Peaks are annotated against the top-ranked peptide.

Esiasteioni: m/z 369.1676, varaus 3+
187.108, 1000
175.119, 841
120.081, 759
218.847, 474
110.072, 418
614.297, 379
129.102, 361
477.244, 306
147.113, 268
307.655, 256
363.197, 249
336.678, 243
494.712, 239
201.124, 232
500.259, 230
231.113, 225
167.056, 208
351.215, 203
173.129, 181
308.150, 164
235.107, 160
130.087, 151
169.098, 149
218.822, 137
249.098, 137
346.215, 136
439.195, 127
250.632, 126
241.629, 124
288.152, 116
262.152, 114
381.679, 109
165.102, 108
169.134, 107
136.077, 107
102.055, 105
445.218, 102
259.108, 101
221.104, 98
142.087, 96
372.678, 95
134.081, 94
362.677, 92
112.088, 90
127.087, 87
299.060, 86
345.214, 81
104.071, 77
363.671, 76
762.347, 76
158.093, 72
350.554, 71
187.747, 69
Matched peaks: 175.12 = y1 +R; 262.15 = y2 +S; 363.20 = y3 +T; 500.26 = y4 +H; 250.63 = y4++; 308.15 = y5++ +D; 762.35 = y6 +F; 381.68 = y6++; 439.20 = y7++ +D; 158.09 = y1-NH3; 241.63 = y4-H2O++; 372.68 = y6-H2O++; 494.71 = y8-H2O++; 201.12 = a2; 102.06 = E immonium; 110.07 = H immonium; 112.09 = R-NH3 immonium; 120.08 = F immonium
Peptide: VEDFDHTSR [0.99]
Formula: C46H68N14O18
Precursor error: -2.4 ppm
Intensity explained: 39%
Bond coverage: 7 of 8
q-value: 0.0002
Species: Homo sapiens
Order not fixed by the main ion series: V1-E2

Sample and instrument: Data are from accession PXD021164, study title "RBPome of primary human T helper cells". Taxonomy: Homo sapiens. Sample details: material: induced regulatory CD4+ T cells; treatment: UV crosslinking; extract: oligo-dT RNA interactome capture eluate, RNase treated. Enzyme: trypsin. Fragment spectra were generated by HCD and measured on Q Exactive HF.